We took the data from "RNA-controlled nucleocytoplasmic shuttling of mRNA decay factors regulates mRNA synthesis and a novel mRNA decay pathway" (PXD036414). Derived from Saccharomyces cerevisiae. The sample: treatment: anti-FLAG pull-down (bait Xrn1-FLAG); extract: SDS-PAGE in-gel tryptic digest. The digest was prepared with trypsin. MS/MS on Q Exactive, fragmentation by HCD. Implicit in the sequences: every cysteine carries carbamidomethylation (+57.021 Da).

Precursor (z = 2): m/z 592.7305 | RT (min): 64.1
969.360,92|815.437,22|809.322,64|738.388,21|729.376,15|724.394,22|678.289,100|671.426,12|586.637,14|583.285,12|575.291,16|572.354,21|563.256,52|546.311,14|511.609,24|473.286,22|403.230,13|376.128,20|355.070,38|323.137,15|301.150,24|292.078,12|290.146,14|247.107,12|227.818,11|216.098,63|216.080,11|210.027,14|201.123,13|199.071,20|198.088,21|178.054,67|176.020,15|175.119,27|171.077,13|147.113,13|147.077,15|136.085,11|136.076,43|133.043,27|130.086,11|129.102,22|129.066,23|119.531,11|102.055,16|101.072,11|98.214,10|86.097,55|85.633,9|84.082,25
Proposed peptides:
#1 TNCMDCLDR: 99%
Modifications: only the fixed ones | Chemical formula: C43H73N15O18S3 | Share of listed intensity explained: 46% | Cleavages seen: 7 of 8 | From protein: Phosphatidylinositol-3-phosphatase SAC1 (SAC1, P32368) | Location: 390-398 | Species: Saccharomyces cerevisiae
Annotated peaks:
86.10	Imm-L/I
133.04	Imm-C(cam)
175.12	y1
198.09	b2-H2O
199.07	b2-NH3
216.10	b2
290.15	y2
292.08	int. CM
376.13	b3
403.23	y3
563.26	y4
678.29	y5
809.32	y6
969.36	y7